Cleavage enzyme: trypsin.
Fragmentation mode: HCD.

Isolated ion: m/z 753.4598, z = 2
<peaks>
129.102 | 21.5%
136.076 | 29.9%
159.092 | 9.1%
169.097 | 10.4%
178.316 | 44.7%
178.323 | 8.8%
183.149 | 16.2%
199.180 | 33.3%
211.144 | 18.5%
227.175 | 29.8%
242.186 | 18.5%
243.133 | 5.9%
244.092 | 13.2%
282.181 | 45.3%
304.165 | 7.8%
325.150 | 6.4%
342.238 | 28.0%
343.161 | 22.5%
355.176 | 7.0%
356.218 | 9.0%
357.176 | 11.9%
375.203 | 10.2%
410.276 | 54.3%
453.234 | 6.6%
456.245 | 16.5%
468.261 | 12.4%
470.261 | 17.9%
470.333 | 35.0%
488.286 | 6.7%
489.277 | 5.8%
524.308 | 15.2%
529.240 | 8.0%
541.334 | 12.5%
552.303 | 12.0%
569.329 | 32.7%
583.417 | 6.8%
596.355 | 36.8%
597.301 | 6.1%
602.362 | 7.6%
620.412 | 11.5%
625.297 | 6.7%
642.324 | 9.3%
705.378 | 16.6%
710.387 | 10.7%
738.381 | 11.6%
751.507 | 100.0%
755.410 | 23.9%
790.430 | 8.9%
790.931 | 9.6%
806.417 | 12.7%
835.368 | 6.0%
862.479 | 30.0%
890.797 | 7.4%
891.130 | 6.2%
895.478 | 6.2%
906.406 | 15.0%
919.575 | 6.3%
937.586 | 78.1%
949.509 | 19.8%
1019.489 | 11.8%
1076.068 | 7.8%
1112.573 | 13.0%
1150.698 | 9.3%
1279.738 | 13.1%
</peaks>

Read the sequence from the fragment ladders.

The precursor at m/z 753.4598, charge 2+, has a neutral mass of 1504.905 Da.

y series (read from the C-terminus; start 19.018, water plus a proton):
y 342.238: +323.220 = an unread stretch
y 470.333: +128.095 = K
y 583.417: +113.084 = L/I
y 751.507: +168.090 = tentatively A + P, order unknown
y 937.586: +186.079 = W
y 1150.698: +213.112 = tentatively G + R, or N + V, order unknown
y 1279.738: +129.040 = E
The whole peptide (MH+) lies 226.17 above the last y ion, matching perhaps L/I + L/I

b ladder from the N-terminus, baseline proton = 1.007:
b2 227.175: +226.168 = perhaps L/I + L/I
b3 356.218: +129.043 = E
b4 470.261: +114.043 = N
b5 569.329: +99.068 = V
b6 755.410: +186.081 = W

Result: (226.168 Da)ENVW(168.090 Da)LK(323.220 Da), incomplete where a mass is shown. L = Leu or Ile.

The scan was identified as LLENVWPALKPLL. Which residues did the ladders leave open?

226.168 Da is LL, whose residues add up to 226.168.
168.090 Da is PA, whose residues add up to 168.090.
323.220 Da is PLL, whose residues add up to 323.221.
Peptide mass: 1504.902 Da (calculated).

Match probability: 0.99
Fragment matches: 159.092 W immonium, 199.180 a2, 227.175 b2, 282.181 int. PAL, 325.150 int. ENV-H2O, 342.238 y3, 343.161 int. ENV, 355.176 int. WPA, 356.218 b3, 357.176 int. LEN, 410.276 int. PALK, 453.234 b4-NH3, 456.245 int. LENV, 468.261 int. WPAL, 470.261 b4, 470.333 y4, 529.240 int. ENVW, 541.334 a5, 552.303 b5-NH3, 569.329 b5, 583.417 y5, 620.412 int. PALKPL, 738.381 b6-NH3, 751.507 y7, 755.410 b6, 937.586 y8, 1150.698 y10, 1279.738 y11